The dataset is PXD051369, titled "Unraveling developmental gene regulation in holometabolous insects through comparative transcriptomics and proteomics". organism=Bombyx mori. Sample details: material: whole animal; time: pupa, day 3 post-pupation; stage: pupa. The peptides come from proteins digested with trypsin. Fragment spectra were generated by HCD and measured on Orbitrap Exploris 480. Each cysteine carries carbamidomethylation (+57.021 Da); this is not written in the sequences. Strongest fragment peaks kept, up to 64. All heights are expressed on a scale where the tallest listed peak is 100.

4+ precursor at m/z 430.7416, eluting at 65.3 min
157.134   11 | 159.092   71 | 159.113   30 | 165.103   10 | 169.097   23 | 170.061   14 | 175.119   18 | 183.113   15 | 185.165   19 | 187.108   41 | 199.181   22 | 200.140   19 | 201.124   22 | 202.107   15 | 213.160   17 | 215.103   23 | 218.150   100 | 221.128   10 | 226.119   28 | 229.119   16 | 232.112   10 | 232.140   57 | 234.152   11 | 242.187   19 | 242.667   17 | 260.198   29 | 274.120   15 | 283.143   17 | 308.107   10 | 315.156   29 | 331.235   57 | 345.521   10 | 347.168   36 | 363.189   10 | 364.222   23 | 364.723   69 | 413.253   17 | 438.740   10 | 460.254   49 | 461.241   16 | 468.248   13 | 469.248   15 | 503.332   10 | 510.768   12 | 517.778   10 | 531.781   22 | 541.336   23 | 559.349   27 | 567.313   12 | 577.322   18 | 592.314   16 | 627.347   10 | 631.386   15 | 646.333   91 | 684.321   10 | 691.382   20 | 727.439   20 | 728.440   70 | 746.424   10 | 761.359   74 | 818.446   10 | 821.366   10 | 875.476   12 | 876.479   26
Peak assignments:
218.150	y2 +AK
331.235	y3 +L
559.349	y5 +EV
818.446	y7 +CV
242.187	b2 +IK
413.253	b4 +GN
627.347	b6 +VD
531.781	b9^2 +KFC
200.140	y2-H2O
201.124	y2-NH3
541.336	y5-H2O
Candidate sequences:
- IKGNVDKFCVEVLAK	near certain, 99%
Modified residues: only the fixed ones | Chemical formula: C77H130N20O22S | Theoretical neutral mass: 1718.9389 Da | Error: -0.9 ppm | Share of listed intensity explained: 21% | Backbone bonds with an ion: 8 of 14 | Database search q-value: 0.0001 | Neutral mass: 1718.937 Da | Order taken from the database: I1-K2, G3-N4, V5-D6, K7-F8, E11-V12, A14-K15
Another precursor seems to contribute: VDWLDGR (2+), giving y1 175.119, b2 215.103, y2 232.140, y3 347.168, y4 460.254, y5 646.333, y6 761.359